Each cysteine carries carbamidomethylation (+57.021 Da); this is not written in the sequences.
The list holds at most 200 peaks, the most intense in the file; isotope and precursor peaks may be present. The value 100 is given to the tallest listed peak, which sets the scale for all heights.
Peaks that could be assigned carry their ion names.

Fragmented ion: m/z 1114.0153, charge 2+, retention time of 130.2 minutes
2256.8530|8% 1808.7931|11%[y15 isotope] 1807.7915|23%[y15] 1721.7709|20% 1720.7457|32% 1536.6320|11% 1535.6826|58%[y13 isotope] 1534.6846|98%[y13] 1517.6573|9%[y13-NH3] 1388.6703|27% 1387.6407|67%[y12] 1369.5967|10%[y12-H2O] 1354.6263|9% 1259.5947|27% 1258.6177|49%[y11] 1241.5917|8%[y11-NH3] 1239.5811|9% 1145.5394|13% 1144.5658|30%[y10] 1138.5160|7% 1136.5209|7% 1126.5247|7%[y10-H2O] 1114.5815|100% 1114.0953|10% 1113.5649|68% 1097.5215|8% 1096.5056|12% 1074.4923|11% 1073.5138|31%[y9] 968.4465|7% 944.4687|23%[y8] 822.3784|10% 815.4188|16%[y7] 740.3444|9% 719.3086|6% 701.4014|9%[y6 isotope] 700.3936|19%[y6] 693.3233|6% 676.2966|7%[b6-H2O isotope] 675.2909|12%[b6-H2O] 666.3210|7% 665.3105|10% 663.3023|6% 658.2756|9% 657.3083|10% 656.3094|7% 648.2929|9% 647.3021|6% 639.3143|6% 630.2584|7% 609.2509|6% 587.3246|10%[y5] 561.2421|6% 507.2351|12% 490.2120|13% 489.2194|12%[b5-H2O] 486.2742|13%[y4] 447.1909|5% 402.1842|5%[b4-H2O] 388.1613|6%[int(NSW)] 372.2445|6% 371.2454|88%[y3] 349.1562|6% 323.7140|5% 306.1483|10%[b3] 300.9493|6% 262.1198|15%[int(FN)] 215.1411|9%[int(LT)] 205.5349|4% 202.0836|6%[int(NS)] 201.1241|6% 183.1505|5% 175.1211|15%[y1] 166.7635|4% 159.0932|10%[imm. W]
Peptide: SAFNSWFENAEEDLTDPVR
Certainty: 0.99
Molecular formula: C98H139N25O35
Theoretical neutral mass: 2225.9865 Da
Mass error: +13.2 ppm
Explained intensity: 54%
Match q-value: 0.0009
Source protein: Spectrin alpha chain, non-erythrocytic 1 (SPTAN1, Q13813)
Location: 2101-2119
Order not fixed by the main ion series: S1-F3, S5-W6, P17-V18

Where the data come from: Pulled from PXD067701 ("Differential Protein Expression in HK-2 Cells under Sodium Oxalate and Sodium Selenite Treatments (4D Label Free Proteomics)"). Sample: Homo sapiens. Experimental condition: strain: HK-2; material: cells. The digesting enzyme was trypsin. Fragmentation: HCD; instrument: Q Exactive.